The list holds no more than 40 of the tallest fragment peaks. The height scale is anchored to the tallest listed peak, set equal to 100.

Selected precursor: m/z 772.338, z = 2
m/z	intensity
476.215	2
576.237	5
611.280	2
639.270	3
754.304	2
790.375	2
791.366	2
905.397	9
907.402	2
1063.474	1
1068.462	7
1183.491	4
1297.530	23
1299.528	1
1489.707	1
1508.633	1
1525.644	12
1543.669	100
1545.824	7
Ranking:
  FVNDYDK[hydroxyisobutyryl]DNDGR (prob. 90%)
Mods: hydroxyisobutyrylation on K7
Chemical formula: C65H94N18O26
Calculated monoisotopic mass: 1542.6587 Da
Share of listed intensity explained: 85%
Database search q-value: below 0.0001
Source protein: Reticulocalbin-2 (Rcn2, Q8BP92)
Neutral mass: 1542.661 Da
Fragment matches: 476.215: b4; 576.237: y5; 611.280: a5; 639.270: b5; 754.304: b6; 790.375: y6; 905.397: y7; 1068.462: y8; 1183.491: y9; 1297.530: y10; 1543.669: precursor

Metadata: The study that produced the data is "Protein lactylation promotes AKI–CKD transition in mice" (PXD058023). Sample organism: Mus musculus. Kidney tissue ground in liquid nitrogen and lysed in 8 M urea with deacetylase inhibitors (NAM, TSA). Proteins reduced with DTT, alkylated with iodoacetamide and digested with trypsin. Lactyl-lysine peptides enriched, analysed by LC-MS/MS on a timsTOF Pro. Protease for the digest: trypsin. Source instrument: timsTOF Pro. Fragments with a clear isotope pattern were recalculated as singly charged ions.